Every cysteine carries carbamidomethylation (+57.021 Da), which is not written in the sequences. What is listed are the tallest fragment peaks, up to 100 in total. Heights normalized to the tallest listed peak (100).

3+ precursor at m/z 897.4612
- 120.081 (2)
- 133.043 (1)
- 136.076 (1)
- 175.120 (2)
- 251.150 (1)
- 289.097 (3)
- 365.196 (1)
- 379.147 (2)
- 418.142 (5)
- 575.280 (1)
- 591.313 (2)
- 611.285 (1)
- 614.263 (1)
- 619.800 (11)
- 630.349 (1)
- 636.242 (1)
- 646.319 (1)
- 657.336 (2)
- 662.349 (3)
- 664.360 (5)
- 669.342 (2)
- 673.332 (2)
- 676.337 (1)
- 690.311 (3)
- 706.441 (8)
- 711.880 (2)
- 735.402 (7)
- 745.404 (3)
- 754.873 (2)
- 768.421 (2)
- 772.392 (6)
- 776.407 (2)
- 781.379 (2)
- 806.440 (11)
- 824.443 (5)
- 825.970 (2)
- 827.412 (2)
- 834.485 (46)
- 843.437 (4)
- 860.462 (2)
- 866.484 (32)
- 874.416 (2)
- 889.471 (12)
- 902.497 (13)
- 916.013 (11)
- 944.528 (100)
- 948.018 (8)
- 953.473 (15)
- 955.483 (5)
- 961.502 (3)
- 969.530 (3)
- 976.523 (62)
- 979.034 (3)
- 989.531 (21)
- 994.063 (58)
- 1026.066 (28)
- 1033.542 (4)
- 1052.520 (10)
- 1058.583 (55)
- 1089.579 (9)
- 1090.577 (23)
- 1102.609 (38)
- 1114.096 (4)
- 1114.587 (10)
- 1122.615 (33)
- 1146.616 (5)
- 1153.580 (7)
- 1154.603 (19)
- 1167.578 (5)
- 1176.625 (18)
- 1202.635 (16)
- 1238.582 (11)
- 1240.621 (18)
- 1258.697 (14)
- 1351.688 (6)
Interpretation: IHNPSFQQTNALVSTVM[Oxidation]AASTSTLR
How sure: 99%
Mods: oxidation on M17
Formula: C114H188N34O39S
Theoretical neutral mass: 2689.3494 Da
Matched intensity: 19%
Cleavages seen: 12 of 24
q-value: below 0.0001
Observed mass: 2689.362 Da
Fragment ions:
Imm-F: 120.081
y1: 175.120
b2: 251.150
b3: 365.196
b10-18^2+: 575.280
b11-17^2+: 611.285
b11^2+: 619.800
y6: 664.360
b12^2+: 676.337
y7: 735.402
y8: 806.440
y9-64: 889.471
y9: 953.473
y10: 1052.520
y11: 1153.580
y22-18^2+: 1154.603
y12-64: 1176.625
b11: 1238.582
y12: 1240.621
b12: 1351.688

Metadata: Species in the dataset: Homo sapiens and Toxoplasma gondii RH. Sample conditions: strain: RH AP2XII-1 mAID / AP2XI-2 mAID; material: infected human foreskin fibroblast cells; genotype: AP2XII-1 and AP2XI-2 conditional double knockdown (auxin-inducible degron); treatment: indole-3-acetic acid (AP2 depletion); time: 48 h; medium: DMEM with 10% fetal bovine serum. Enzyme: trypsin. These spectra were measured on Q Exactive HF.